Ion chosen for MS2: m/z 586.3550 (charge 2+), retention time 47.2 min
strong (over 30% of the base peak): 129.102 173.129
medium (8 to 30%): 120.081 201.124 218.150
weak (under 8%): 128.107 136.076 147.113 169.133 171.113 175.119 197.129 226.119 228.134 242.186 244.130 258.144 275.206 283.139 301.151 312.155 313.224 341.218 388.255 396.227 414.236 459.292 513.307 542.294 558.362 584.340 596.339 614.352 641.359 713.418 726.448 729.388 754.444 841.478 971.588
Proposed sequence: SIGDKLVAGLKA
ID confidence: near certain
Modifications: none
Chemical formula: C52H94N14O16
Error: -1.5 ppm
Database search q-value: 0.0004
Observed mass: 1170.695 Da
Fragment annotation: 218.150 y2+, 388.255 y4+, 459.292 y5+, 558.362 y6+, 971.588 y10+, 201.124 b2+, 258.144 b3+, 614.352 b6+, 713.418 b7+, 841.478 b9+, 313.224 y3-H2O+, 596.339 b6-H2O+, 173.129 a2+, 171.113 internal-IG, 228.134 internal-VAG, 242.186 internal-KL, 244.130 internal-DK, 301.151 internal-GDK, 341.218 internal-LVAG, 414.236 internal-IGDK

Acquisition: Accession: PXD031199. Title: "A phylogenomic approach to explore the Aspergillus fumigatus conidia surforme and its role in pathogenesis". Recorded for this sample: material: conidial surface peptides (trypsin shaving); medium: potato dextrose agar. Proteolytic enzyme: trypsin. MS/MS acquired on Q Exactive HF.